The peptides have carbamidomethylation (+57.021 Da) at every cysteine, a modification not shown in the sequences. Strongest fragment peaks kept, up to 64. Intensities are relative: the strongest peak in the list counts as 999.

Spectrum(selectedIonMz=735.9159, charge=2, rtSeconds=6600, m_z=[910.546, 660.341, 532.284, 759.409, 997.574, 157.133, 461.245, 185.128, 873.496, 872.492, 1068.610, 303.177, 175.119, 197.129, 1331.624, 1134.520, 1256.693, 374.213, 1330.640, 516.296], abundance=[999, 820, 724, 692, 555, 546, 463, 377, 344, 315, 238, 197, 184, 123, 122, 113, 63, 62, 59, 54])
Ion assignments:
- 175.119: y1+
- 303.177: y2+
- 374.213: y3+
- 910.546: y9+
- 997.574: y10+
- 1068.610: y11+
- 1256.693: y13+
- 197.129: b2-H2O+
Best candidate: ITSTASPALIAAAQR (99%)
Matched intensity: 34%
Source protein: TIGR02647 family protein (PP_0181, Q88RE9)
Residues the ladder does not order: I1-T2, S3-T4, P7-A12

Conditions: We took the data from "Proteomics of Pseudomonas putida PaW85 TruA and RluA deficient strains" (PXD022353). The sample originates from Pseudomonas putida KT2440. Cleavage enzyme: trypsin. Which instrument? LTQ Orbitrap XL.